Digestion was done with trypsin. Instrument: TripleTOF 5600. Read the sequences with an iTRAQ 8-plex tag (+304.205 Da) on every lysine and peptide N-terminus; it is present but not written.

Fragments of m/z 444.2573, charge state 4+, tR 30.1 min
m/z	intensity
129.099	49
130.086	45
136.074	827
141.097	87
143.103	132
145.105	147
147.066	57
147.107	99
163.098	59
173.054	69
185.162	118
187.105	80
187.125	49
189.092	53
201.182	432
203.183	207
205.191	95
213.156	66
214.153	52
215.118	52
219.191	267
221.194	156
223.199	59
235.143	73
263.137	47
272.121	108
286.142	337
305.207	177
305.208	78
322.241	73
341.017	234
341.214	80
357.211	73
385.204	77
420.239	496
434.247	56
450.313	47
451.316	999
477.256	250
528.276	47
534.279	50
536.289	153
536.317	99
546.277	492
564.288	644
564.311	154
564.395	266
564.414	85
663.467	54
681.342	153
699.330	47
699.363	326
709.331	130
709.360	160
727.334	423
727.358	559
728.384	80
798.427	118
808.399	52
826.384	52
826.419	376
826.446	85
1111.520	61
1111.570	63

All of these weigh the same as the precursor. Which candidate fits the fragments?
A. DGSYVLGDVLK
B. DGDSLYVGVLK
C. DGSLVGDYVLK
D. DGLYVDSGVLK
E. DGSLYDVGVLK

Selected: A, DGSYVLGDVLK.

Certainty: 99%
Annotated peaks: 136.074 Y immonium | 173.054 int. GD | 235.143 int. YV-CO | 263.137 int. YV | 272.121 int. GDV | 385.204 int. VLGD | 420.239 b1 | 451.316 y1 | 477.256 b2 | 536.289 a3 | 546.277 b3-H2O | 564.288 b3 | 564.395 y2 | 663.467 y3 | 709.360 b4-H2O | 727.358 b4 | 798.427 a5 | 808.399 b5-H2O | 826.419 b5 | 1111.570 b8